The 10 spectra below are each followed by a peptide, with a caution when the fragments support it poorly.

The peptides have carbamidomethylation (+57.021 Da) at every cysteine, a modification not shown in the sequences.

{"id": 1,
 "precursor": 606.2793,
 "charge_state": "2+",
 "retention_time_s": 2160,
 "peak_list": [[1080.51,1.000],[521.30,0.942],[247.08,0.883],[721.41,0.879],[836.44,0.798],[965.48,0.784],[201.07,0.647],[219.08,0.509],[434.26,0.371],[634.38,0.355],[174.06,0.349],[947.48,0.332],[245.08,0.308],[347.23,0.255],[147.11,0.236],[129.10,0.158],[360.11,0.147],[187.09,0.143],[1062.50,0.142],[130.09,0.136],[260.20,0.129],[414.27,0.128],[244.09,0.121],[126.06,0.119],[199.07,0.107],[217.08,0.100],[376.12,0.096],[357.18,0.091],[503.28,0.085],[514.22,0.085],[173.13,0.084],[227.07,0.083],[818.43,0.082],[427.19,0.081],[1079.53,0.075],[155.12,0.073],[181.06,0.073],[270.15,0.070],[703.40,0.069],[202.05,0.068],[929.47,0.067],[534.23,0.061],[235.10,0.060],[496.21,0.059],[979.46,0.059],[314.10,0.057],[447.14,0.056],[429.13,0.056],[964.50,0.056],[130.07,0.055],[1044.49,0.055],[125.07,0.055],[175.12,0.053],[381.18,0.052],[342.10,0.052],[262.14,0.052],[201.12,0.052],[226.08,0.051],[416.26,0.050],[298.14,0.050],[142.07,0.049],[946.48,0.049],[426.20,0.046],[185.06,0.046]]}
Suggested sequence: MDQ(+0.98)DSLSSSLK (confidence 99%)
Formula: C48H82N12O22S
Share of listed intensity explained: 72%
Organism: Homo sapiens
Ion assignments: 129.10: y1-H2O; 130.09: y1-NH3; 147.11: y1; 173.13: internal-SL-CO; 201.12: internal-SL; 217.08: internal-DQ(+0.98)-CO; 219.08: a2; 245.08: internal-DQ(+0.98); 247.08: b2; 260.20: y2; 347.23: y3; 360.11: internal-DQ(+0.98)D; 376.12: b3; 416.26: y4-H2O; 434.26: y4; 447.14: internal-DQ(+0.98)DS; 503.28: y5-H2O; 521.30: y5; 634.38: y6; 703.40: y7-H2O; 721.41: y7; 818.43: y8-H2O; 836.44: y8; 947.48: y9-H2O; 965.48: y9; 1062.50: y10-H2O; 1080.51: y10

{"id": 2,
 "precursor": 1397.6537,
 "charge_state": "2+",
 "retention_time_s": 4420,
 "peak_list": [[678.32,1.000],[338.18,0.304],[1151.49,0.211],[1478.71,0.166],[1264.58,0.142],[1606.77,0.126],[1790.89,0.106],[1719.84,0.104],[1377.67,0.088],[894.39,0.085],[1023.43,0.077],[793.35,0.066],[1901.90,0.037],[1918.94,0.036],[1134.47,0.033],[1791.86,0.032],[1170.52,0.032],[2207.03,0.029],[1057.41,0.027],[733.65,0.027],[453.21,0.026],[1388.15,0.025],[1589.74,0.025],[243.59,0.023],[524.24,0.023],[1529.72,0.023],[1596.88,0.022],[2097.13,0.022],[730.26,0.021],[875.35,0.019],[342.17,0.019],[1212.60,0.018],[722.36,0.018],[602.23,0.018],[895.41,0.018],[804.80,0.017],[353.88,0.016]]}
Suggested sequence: GNLGMNCQQALQTLIQETDPGADYR at M+1 (confidence 90%)
Formula: C115H185N35O42S2
Share of listed intensity explained: 91%
Organism: Homo sapiens
Ion assignments: 338.18: y2; 342.17: b4; 453.21: y3; 524.24: y4; 678.32: y6; 730.26: b7-NH3; 793.35: y7; 875.35: b8; 894.39: y8; 1023.43: y9; 1057.41: b10-NH3; 1134.47: y10-NH3; 1151.49: y10; 1264.58: y11; 1377.67: y12; 1388.15: precursor-H2O^2; 1478.71: y13; 1529.72: b14; 1589.74: y14-NH3; 1606.77: y14; 1719.84: y15; 1790.89: y16; 1901.90: y17-NH3; 1918.94: y17; 2207.03: y19

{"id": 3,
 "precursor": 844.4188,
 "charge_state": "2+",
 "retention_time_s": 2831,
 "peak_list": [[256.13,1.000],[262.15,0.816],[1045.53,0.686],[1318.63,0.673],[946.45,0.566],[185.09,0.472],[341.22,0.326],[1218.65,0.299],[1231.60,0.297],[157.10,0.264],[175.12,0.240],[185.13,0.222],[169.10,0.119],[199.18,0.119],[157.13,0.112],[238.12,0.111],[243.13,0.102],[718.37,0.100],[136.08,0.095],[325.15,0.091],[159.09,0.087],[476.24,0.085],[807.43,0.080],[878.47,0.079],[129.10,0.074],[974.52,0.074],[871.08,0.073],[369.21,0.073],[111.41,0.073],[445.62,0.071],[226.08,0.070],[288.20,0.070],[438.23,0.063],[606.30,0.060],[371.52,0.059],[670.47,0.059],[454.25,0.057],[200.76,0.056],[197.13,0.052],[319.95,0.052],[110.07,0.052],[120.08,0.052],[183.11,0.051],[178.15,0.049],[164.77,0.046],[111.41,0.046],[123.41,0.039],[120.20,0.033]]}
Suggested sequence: SPAISWVNNLEVDSR at M+1 (confidence 90%)
Formula: C73H115N21O25
Share of listed intensity explained: 76%
Organism: Homo sapiens
Ion assignments: 157.10: a2; 157.13: internal-AI-CO; 159.09: imm. W; 169.10: internal-PA; 175.12: y1; 185.09: b2; 185.13: internal-AI; 238.12: b3-H2O; 243.13: internal-LE; 256.13: b3; 262.15: y2; 341.22: a4; 369.21: b4; 438.23: b5-H2O; 476.24: y4; 718.37: y6; 946.45: y8; 1045.53: y9; 1231.60: y10; 1318.63: y11

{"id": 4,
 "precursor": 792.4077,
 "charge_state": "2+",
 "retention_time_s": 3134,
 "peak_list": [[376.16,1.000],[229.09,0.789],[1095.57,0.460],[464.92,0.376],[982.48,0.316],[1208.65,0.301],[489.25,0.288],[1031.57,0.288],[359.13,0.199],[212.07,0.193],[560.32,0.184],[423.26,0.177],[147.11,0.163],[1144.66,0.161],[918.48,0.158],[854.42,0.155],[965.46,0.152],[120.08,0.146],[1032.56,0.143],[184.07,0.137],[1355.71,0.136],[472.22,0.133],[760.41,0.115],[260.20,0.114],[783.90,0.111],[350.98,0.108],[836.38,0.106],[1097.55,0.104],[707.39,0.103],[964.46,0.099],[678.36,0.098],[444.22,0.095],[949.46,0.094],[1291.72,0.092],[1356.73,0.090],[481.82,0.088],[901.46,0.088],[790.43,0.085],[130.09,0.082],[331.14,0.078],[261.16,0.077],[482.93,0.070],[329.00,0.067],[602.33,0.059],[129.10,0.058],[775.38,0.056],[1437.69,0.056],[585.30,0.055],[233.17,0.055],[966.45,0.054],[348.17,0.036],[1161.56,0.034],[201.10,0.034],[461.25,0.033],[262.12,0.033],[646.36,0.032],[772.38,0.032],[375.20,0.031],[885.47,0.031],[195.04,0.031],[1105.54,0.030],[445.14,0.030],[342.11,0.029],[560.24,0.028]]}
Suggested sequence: NNFLIQM(+15.99)FHYIK (confidence 99%)
Formula: C75H110N18O18S
Share of listed intensity explained: 75%
Organism: Homo sapiens
Ion assignments: 120.08: imm. F; 129.10: y1-H2O; 130.09: y1-NH3; 147.11: y1; 201.10: a2; 212.07: b2-NH3; 229.09: b2; 233.17: internal-FL-CO; 260.20: y2; 261.16: internal-FL; 262.12: internal-NF; 348.17: a3; 359.13: b3-NH3; 375.20: internal-NFL; 376.16: b3; 423.26: y3; 461.25: a4; 472.22: b4-NH3; 489.25: b4; 560.32: y4; 585.30: b5-NH3; 602.33: b5; 646.36: y10-CH4SO^2; 678.36: y10^2; 707.39: y5; 760.41: precursor-CH4SO^2; 783.90: precursor-NH3^2; 790.43: y6-CH4SO; 854.42: y6; 918.48: y7-CH4SO; 965.46: y7-NH3; 982.48: y7; 1031.57: y8-CH4SO; 1095.57: y8; 1097.55: b9-CH4SO; 1144.66: y9-CH4SO; 1208.65: y9; 1291.72: y10-CH4SO

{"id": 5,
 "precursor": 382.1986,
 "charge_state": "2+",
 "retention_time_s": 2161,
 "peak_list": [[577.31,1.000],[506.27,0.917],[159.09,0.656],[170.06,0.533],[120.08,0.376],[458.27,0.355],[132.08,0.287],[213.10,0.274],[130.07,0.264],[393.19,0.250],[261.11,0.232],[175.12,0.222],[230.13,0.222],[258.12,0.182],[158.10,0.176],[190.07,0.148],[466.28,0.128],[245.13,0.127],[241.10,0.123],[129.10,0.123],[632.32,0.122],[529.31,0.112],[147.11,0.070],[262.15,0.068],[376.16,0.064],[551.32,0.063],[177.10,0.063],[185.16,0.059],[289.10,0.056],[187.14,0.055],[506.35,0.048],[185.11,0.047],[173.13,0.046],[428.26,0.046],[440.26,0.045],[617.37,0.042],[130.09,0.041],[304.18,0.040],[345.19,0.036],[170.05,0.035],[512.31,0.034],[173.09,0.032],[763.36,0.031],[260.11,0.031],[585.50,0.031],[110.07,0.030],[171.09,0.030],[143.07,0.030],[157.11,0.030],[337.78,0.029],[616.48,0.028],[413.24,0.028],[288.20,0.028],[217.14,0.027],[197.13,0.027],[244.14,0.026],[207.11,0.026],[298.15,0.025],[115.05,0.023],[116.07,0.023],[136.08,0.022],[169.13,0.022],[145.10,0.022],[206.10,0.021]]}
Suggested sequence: WAIMSR (confidence 99%)
Formula: C34H54N10O8S
Share of listed intensity explained: 45%
Organism: Homo sapiens
Ion assignments: 157.11: y1-H2O; 159.09: imm. W; 175.12: y1; 230.13: a2; 244.14: y2-H2O; 245.13: y2-NH3; 258.12: b2; 262.15: y2; 376.16: y3-NH3; 393.19: y3; 506.27: y4; 577.31: y5

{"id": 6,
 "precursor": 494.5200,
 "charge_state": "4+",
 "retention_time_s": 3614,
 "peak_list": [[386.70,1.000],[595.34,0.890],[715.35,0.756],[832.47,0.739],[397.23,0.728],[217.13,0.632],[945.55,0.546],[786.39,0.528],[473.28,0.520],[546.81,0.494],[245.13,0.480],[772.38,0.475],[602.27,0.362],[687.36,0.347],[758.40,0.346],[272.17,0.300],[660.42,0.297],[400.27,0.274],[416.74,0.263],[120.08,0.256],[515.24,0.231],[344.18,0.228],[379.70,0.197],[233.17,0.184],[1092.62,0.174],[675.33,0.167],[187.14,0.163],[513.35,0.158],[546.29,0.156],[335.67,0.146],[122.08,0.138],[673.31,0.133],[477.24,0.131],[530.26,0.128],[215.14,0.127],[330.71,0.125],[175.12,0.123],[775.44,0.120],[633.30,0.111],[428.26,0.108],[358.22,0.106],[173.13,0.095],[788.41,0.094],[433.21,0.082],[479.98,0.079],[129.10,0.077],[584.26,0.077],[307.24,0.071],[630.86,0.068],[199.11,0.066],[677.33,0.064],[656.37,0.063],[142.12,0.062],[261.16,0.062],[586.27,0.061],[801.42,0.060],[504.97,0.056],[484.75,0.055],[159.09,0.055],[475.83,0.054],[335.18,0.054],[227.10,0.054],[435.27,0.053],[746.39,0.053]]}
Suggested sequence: WRGDSLAPFLGDFLKPR (confidence 99%)
Formula: C93H139N25O23
Share of listed intensity explained: 71%
Organism: Homo sapiens
Ion assignments: 120.08: imm. F; 159.09: imm. W; 175.12: y1; 217.13: internal-PF-CO; 233.17: internal-FL-CO; 245.13: internal-PF; 261.16: internal-FL; 272.17: y2; 330.71: y5^2; 358.22: internal-PFL; 397.23: y10^3; 400.27: y3; 416.74: y7^2; 433.21: internal-FLGD; 473.28: y8^2; 513.35: y4; 515.24: b4; 530.26: internal-PFLGD; 546.81: y9^2; 584.26: b5-H2O; 595.34: y10^2; 602.27: b5; 630.86: y11^2; 660.42: y5; 677.33: internal-PFLGDF; 687.36: a6; 715.35: b6; 758.40: a7; 775.44: y6; 786.39: b7; 788.41: b14^2; 832.47: y7; 945.55: y8; 1092.62: y9

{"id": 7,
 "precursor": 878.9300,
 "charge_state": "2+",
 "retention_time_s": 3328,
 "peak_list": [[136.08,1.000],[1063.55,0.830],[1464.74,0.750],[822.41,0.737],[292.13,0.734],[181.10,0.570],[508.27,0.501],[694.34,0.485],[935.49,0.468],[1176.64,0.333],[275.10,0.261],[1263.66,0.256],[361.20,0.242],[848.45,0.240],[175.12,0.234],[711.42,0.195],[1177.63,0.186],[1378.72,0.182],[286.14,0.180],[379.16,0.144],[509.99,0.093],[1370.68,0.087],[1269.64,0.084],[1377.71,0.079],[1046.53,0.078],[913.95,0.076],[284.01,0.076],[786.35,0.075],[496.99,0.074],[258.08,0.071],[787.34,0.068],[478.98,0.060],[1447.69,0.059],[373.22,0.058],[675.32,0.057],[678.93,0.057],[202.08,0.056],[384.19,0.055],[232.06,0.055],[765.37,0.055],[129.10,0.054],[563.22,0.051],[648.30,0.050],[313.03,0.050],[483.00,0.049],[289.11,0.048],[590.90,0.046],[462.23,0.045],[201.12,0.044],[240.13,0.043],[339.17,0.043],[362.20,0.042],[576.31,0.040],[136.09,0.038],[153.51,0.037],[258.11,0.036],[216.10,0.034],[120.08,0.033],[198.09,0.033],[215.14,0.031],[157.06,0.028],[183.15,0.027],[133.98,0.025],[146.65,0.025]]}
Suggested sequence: YQSNSIQIQWFWR at M+1 (confidence 90%)
Formula: C83H114N22O21
Share of listed intensity explained: 71%
Organism: Homo sapiens
Ion assignments: 120.08: imm. F; 136.08: imm. Y; 175.12: y1; 198.09: internal-QS-H2O; 201.12: internal-SI; 202.08: internal-SN; 216.10: internal-QS; 275.10: b2-NH3; 289.11: internal-SNS; 292.13: b2; 361.20: y2; 379.16: b3; 508.27: y3; 563.22: b5-NH3; 648.30: internal-QWFW; 675.32: b6-H2O; 694.34: y4; 822.41: y5; 935.49: y6; 1046.53: y7-NH3; 1063.55: y7; 1176.64: y8; 1263.66: y9; 1377.71: y10; 1378.72: y10 M+1; 1464.74: y11

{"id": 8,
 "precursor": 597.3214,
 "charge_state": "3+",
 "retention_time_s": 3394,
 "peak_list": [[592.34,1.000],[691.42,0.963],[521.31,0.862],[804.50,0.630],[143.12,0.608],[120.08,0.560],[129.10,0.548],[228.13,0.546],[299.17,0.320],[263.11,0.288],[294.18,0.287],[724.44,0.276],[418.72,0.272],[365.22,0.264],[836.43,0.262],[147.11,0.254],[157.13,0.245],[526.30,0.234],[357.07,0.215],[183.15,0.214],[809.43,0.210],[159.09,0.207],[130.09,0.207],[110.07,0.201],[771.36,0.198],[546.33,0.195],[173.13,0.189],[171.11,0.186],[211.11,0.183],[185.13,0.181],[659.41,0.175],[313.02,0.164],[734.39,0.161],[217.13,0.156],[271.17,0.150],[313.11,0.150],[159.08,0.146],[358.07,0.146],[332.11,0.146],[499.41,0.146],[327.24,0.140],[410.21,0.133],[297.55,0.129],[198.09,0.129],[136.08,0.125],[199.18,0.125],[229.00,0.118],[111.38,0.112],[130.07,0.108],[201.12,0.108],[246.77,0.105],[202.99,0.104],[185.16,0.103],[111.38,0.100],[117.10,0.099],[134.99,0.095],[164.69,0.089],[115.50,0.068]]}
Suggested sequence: VQGGALEDSQLVAGVAFK at M+1 (confidence 90%)
Formula: C79H129N21O26
Share of listed intensity explained: 59%
Organism: Homo sapiens
Ion assignments: 120.08: imm. F; 129.10: y1-H2O; 130.09: y1-NH3; 143.12: internal-VA-CO; 147.11: y1; 157.13: internal-AL-CO; 171.11: internal-VA; 185.13: internal-AL; 211.11: b2-NH3; 228.13: b2; 294.18: y2; 299.17: internal-GGAL; 332.11: internal-EDS; 365.22: y3; 521.31: y5; 526.30: b6; 592.34: y6; 691.42: y7; 804.50: y8; 836.43: y17-H2O^2

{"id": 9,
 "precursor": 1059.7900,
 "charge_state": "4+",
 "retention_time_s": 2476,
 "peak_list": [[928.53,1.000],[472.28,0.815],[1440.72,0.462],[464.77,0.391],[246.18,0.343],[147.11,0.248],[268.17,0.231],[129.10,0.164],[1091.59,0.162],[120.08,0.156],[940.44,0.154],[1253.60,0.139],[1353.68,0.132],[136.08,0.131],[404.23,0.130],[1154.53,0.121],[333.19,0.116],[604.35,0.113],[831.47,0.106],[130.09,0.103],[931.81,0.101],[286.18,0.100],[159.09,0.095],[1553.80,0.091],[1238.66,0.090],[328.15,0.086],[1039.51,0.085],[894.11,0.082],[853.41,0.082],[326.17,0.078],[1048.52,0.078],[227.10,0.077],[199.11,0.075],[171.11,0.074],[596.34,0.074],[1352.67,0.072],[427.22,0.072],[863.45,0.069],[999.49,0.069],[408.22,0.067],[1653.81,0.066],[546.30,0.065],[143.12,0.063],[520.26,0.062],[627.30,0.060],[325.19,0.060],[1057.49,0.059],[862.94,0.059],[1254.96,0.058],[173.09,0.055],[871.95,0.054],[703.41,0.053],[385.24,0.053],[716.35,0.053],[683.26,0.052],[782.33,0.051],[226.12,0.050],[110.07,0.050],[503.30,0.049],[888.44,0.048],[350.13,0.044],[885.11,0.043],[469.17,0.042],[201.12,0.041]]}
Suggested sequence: AN(+0.98)PTVTLFPPSSEELQANKATLVCLISDFYPGAVTVAWK (confidence 35%) or ANPTVTLFPPSSEELQAN(+0.98)KATLVCLISDFYPGAVTVAWK (confidence 30%) or ANPTVTLFPPSSEELQ(+0.98)ANKATLVCLISDFYPGAVTVAWK (confidence 15%) or ANPTVTLFPPSSEELQANKATLVCLISDFYPGAVTVAWK at M+1 (confidence 10%)
Ion assignments under the best match: 120.08: imm. F; 129.10: y1-H2O; 130.09: y1-NH3; 136.08: imm. Y; 143.12: internal-AV-CO; 147.11: y1; 159.09: imm. W; 171.11: internal-AV; 173.09: internal-AT; 199.11: internal-PT; 201.12: internal-TV; 226.12: internal-PGA; 268.17: internal-ATL-H2O; 286.18: internal-ATL; 325.19: internal-PGAV; 333.19: y2; 350.13: internal-SDF; 385.24: internal-ATLV; 404.23: y3; 464.77: y9^2; 503.30: y4; 546.30: y10^2; 604.35: y5; 703.41: y6; 831.47: y8; 928.53: y9; 1091.59: y10; 1238.66: y11; 1353.68: y12; 1440.72: y13; 1553.80: y14

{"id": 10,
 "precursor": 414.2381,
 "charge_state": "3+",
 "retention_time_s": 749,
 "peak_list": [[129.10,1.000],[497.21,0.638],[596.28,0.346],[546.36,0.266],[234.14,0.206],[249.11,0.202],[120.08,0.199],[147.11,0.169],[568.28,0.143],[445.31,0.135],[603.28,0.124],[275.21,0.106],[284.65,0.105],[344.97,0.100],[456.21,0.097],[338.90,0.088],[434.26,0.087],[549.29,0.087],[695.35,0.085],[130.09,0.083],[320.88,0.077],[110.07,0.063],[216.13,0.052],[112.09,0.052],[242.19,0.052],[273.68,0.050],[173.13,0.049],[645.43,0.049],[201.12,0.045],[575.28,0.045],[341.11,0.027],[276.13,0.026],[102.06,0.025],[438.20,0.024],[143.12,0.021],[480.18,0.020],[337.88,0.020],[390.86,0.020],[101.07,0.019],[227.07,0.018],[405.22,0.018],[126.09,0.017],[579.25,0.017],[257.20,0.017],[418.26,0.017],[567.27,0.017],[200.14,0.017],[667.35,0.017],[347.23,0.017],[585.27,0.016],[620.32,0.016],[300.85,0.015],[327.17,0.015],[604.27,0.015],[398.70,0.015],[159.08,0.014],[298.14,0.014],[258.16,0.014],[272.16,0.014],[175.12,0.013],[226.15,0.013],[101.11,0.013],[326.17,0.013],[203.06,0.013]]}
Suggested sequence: (-17.03)-QDNRVVTGLKK (confidence 99%)
Formula: C53H93N17O17
Share of listed intensity explained: 68%
Organism: Homo sapiens
Ion assignments: 101.07: imm. Q; 101.11: imm. K; 112.09: imm. R-NH3; 129.10: y1-H2O; 130.09: y1-NH3; 147.11: y1; 159.08: internal-TG; 173.13: internal-VT-CO; 201.12: internal-VT; 227.07: b2; 242.19: internal-LK; 249.11: b4^2; 257.20: y2-H2O; 272.16: internal-TGL; 273.68: y5^2; 275.21: y2; 341.11: b3; 398.70: b7^2; 445.31: y4; 480.18: b4-NH3; 497.21: b4; 546.36: y5; 568.28: a5; 579.25: b5-NH3; 596.28: b5; 645.43: y6; 667.35: a6; 695.35: b6

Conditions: Taxonomy: Homo sapiens. enzyme=trypsin. Fragmentation was done with HCD.